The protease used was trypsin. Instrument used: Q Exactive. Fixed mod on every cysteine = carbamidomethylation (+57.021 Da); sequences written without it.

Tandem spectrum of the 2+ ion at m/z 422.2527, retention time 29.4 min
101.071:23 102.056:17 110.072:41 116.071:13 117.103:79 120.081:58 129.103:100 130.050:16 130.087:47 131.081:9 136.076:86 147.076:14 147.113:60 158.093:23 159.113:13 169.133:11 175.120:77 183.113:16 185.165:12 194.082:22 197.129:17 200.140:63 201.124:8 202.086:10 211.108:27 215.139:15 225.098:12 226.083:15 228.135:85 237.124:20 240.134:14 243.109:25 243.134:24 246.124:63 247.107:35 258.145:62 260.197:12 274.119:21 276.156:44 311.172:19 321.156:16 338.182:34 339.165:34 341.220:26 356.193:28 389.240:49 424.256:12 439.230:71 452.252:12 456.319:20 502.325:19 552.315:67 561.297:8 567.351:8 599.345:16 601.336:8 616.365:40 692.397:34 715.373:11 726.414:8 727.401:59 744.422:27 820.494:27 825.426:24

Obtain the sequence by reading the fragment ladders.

The precursor appears at m/z 422.2527 with charge 2+; its neutral mass is 842.491 Da.

Reading from the C-terminal end, the y series starts at water plus a proton (19.018):
y1 147.113: +128.095 = K
y2 276.156: +129.043 = E
y3 389.240: +113.084 = L/I
y4 502.325: +113.085 = L/I
y5 616.365: +114.040 = N
y6 744.422: +128.057 = Q
From the final y ion to the full peptide (MH+): 99.08 = V

matched_peptide = VQNLLEK; calculated_mass = 842.486 Da. Telling L from I takes more than these masses.

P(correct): 0.99
Assignments: immonium Q (101.071), immonium E (102.056), y1-H2O (129.103), y1-NH3 (130.087), y1 (147.113), a2 (200.140), b2-NH3 (211.108), b2 (228.135), y2-H2O (258.145), y2 (276.156), internal NLL (341.220), internal QNL (356.193), y3 (389.240), y4 (502.325), y5-NH3 (599.345), y5 (616.365), y6-H2O (726.414), y6-NH3 (727.401), y6 (744.422)